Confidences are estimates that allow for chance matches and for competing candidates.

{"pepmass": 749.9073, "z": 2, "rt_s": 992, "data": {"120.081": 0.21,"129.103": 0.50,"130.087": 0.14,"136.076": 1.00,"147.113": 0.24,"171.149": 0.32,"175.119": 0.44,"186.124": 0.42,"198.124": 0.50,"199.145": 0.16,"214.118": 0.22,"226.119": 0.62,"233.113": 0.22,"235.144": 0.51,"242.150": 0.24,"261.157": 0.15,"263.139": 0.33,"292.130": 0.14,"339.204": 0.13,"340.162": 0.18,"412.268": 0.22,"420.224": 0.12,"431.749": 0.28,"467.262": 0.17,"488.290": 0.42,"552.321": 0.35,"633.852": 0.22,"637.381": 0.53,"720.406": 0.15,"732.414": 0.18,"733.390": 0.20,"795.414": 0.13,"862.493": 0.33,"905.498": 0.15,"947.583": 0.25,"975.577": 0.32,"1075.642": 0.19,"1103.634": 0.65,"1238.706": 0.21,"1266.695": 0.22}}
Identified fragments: 233.113 [y2+], 199.145 [b2+], 412.268 [b4+], 637.381 [b6+], 862.493 [b8+], 431.749 [b8++], 975.577 [b9+], 488.290 [b9++], 1103.634 [b10+], 552.321 [b10++], 1266.695 [b11+], 633.852 [b11++], 171.149 [a2+], 947.583 [a9+], 1075.642 [a10+], 1238.706 [a11+], 198.124 [internal PQ-CO], 226.119 [internal PQ], 235.144 [internal YV-CO], 242.150 [internal QL], 263.139 [internal YV], 292.130 [internal QY], 339.204 [internal PQL], 467.262 [internal QPQL], 136.076 [imm Y]
Proposed peptide: VVGRPQPQLQYVD
How sure: high
Could also be: nothing close
Elemental formula: C67H107N19O20
Monoisotopic mass: 1497.7940 Da
Mass error: +4.0 ppm
Bonds covered: 7 of 12
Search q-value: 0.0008
Organism: Homo sapiens
Precursor neutral mass: 1497.800 Da
Order taken from the database: G3-R4, P5-Q6, P7-Q8, V12-D13

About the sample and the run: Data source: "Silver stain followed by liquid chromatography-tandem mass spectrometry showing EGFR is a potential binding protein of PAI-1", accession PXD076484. Source species: Homo sapiens. Recorded for this sample: strain: Panc-1; material: pancreatic ductal adenocarcinoma cells; treatment: pull-down with bait Flag-PAI-1; extract: anti-Flag immunoprecipitate. Digestion of the proteins employed trypsin. Spectra were acquired by HCD fragmentation; the instrument was Q Exactive Plus.